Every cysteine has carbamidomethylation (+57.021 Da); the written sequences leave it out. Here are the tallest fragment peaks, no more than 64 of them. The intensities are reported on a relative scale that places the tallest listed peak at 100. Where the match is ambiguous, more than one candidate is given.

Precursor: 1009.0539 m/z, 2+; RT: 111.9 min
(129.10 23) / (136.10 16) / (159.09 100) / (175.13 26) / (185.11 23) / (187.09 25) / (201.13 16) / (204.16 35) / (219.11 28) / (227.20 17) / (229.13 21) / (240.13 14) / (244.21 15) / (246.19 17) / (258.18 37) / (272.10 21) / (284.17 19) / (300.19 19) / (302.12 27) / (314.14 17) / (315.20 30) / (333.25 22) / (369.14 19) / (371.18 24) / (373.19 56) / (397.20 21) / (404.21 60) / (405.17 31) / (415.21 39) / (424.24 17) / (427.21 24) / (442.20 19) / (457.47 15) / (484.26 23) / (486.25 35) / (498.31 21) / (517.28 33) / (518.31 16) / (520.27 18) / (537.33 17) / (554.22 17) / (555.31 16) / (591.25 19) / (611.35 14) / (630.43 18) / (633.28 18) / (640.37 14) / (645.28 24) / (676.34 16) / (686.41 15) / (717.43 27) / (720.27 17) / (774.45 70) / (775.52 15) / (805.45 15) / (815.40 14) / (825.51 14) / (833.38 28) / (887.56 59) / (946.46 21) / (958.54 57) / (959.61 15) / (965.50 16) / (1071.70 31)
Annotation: {"y2": 204.16, "y3": 333.25, "y4": 404.21, "y5": 517.28, "y6": 630.43, "y7": 717.43, "y8": 774.45, "y9": 887.56, "y10": 958.54, "y11": 1071.70, "b2": 229.13, "b3": 415.21, "b4": 486.25, "b5": 633.28, "b7": 833.38, "b8": 946.46, "y1-H2O": 129.10, "y2-NH3": 187.09, "y3-H2O": 315.20, "b3-H2O": 397.20, "b6-H2O": 686.41, "b7-H2O": 815.40, "a2": 201.13, "a6": 676.34, "a7": 805.45, "immonium W": 159.09, "y8 13C": 775.52, "y10 13C": 959.61}
Candidates, best first:
* IDWAFAELLALGSLIAEGK (almost certain, 99%)
Modifications: none
Formula: C95H149N21O27
Calculated mass: 2016.0932 Da
Cleavages seen: 15 of 18
Source protein: Multifunctional 2-oxoglutarate metabolism enzyme (kgd, A0R2B1)
Protein positions: 876-894
Residues whose order the peaks leave open: I1-D2, A6-E7, G18-K19

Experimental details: The sample is from Mycolicibacterium smegmatis. The sample: material: whole cells; medium: Middlebrook 7H9; time: mid-exponential phase (OD600 0.8); genotype: wild type. Enzyme used for proteolysis: trypsin. Instrument = Orbitrap Fusion. Fragments were measured at unit resolution, so match them within 0.5 m/z.